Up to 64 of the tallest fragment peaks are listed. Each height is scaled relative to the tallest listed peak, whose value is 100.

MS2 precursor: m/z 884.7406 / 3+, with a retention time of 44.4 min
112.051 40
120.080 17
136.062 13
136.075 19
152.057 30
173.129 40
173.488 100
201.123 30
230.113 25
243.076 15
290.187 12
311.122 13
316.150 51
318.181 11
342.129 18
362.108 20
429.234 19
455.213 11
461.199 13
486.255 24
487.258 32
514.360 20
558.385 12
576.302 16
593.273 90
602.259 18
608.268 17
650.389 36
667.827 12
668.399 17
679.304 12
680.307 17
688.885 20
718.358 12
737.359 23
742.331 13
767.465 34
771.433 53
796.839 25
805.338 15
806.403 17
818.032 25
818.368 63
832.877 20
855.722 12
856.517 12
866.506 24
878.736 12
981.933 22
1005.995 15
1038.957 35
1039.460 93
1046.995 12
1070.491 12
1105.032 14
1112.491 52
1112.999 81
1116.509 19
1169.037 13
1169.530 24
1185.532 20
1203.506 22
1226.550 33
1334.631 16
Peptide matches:
* SLDLFNC(cys)EVTNLNDYRENVFK (prob. 35%)
Fragment annotation:
* 120.080 = imm F
* 136.075 = imm Y
* 173.129 = a2+
* 201.123 = b2+
* 316.150 = b3+
* 429.234 = b4+
* 576.302 = b5+
* 806.403 = y13++
* 818.032 = y19+++
* 818.368 = y19+++ iso1
* 878.736 = prec-H2O+++
* 981.933 = y15++
* 1038.957 = y16++
* 1112.491 = y17++
* 1112.999 = y17++ iso1
* 1169.037 = y18++
* 1169.530 = y18++ iso1
* 1226.550 = y19++

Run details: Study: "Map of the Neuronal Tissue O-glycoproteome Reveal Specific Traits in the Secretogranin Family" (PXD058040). The analysed material came from Homo sapiens. Proteins were subjected to digestion with trypsin. Spectra were acquired by HCD fragmentation; the instrument was Orbitrap Fusion.